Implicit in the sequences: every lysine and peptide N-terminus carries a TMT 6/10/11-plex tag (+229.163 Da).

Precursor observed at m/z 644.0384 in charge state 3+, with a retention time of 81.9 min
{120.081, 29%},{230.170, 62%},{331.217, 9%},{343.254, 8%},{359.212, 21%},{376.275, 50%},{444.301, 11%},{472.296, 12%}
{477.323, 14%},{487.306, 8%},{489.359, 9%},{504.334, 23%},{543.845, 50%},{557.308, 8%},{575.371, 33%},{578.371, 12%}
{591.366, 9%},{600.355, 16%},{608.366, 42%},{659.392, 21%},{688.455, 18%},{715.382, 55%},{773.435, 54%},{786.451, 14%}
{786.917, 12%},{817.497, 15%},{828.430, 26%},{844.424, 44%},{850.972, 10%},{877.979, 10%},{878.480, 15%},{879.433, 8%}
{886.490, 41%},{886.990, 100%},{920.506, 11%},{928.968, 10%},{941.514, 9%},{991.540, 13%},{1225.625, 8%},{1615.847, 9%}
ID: ELQDELREIAQK
Assignment confidence: 99%
Modified residues: only the fixed ones; Share of listed intensity explained: 54%; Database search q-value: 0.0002; Residues whose order the peaks leave open: none
Fragment annotation: {"230.170": "cleaved tag", "715.382": "b4+", "376.275": "y1+", "543.845": "y7++", "844.424": "b5+", "608.366": "y8++", "575.371": "y3+", "504.334": "y2+", "359.212": "b1+", "688.455": "y4+", "600.355": "b3+", "817.497": "y5+", "786.451": "y11++", "472.296": "b2+", "444.301": "a2+", "331.217": "a1+", "1225.625": "b8-NH3+", "487.306": "y6++", "557.308": "b7++"}

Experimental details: Sample source (organism): Drosophila melanogaster. Conditions of this sample: run type: fraction series; strain: w1118; material: thorax (skeletal muscle), male; mixed conditions: age 1 week and 8 weeks; fraction: 10. Digestion of the proteins employed trypsin. Instrument used: Orbitrap Fusion. Fragmentation used: HCD.